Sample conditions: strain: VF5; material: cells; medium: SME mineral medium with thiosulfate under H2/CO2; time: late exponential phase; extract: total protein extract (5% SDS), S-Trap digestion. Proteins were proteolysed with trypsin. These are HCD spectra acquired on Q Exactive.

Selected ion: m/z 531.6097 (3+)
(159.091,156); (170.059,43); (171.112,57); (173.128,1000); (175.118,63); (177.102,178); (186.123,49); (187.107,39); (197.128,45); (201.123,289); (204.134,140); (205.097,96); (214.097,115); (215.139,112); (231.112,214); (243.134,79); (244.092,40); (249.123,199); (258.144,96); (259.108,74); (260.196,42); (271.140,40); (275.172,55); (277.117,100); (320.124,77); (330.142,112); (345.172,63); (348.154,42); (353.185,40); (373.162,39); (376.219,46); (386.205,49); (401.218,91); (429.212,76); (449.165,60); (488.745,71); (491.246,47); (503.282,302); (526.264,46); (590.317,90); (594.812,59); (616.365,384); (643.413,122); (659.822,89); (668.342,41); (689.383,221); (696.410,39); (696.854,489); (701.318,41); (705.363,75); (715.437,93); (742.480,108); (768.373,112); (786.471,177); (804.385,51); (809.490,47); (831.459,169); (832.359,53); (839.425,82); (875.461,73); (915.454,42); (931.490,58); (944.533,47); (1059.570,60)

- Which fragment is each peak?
  275.17 = y2 +QK, 831.46 = y7, 944.53 = y8 +L, 1059.57 = y9 +D, 594.81 = y10^2 +E, 668.34 = y11^2 +F, 696.85 = y12^2 +G, 201.12 = b2 +SI, 258.14 = b3 +G, 659.82 = b12^2, 386.21 = y3-H2O, 173.13 = a2, 449.17 = int. GFED

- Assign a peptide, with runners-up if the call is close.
  SIGFEDLGKEIEQK, 99%

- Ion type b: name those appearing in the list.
  b2, b3 and b12.

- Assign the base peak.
  Peak at m/z 173.128, assigned a2: the first 2 residues (SI), charge 1+, minus CO.

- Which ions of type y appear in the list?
  y2, y7, y8, y9, y10, y11 and y12.